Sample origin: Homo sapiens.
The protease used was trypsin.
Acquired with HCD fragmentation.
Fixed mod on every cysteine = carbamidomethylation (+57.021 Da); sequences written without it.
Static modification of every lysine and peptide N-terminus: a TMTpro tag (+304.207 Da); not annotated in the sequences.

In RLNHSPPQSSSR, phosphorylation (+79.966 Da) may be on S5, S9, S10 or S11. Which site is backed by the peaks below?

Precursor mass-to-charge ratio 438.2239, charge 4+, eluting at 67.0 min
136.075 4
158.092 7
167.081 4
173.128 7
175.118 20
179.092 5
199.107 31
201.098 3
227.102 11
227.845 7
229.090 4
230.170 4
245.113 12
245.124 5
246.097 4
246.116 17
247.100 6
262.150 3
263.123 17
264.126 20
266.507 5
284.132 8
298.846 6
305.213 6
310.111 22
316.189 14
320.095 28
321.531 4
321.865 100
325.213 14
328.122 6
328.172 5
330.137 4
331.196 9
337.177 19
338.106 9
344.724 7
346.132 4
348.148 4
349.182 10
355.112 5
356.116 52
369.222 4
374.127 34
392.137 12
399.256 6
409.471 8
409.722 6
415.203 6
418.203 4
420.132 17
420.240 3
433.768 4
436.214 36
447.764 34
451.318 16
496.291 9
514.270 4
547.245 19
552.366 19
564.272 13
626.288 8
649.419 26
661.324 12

The modification must be on S5, not on S9, to fit y4 at 436.214, y5 at 564.272 and y6 at 661.324. The signal assigned to y4 at 436.214, y5 at 564.272 and y6 at 661.324 is compatible with S5 and not with S10. S5, not S11, is consistent with y4 at 436.214, y5 at 564.272 and y6 at 661.324. Answer: S5 (RLNHS[Phospho]PPQSSSR).

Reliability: 99%
Annotated peaks: y4 436.214; b5-H3PO4²⁺ 447.764; y1 175.118; y5-NH3 547.245; y5 564.272; y6 661.324; y3 349.182; b6-H3PO4²⁺ 496.291; b3²⁺ 344.724; y1-NH3 158.092; whole tag 305.213; y2-NH3 245.124; y4-H2O 418.203; y2 262.150